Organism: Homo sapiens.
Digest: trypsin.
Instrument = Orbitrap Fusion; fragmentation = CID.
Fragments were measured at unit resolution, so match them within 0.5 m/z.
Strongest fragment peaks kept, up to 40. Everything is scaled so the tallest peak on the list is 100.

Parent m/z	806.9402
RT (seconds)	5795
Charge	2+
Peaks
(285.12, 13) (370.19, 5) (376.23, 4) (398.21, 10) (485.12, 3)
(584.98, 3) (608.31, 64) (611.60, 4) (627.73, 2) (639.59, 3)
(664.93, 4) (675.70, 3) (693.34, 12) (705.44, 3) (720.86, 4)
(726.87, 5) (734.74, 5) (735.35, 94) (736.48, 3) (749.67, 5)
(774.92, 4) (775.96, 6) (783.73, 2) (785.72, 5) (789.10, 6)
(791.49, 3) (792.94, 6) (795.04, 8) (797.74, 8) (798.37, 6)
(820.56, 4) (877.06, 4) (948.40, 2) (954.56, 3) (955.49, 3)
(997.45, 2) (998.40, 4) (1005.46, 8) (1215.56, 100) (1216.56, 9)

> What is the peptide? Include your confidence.
1. NLGIPLGQDAEEK[+229.1629] - 0.99

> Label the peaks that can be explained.
1215.56 = y9, 608.31 = b6, 285.12 = b3, 693.34 = y11^2, 398.21 = b4, 1216.56 = y9 13C, 1005.46 = y7, 370.19 = a4, 664.93 = y10^2, 376.23 = y1, 705.44 = y4, 948.40 = y6

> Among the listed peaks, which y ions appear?
y1, y4, y6, y7, y9, y10 and y11.

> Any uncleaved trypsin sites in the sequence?
Missed cleavages: none.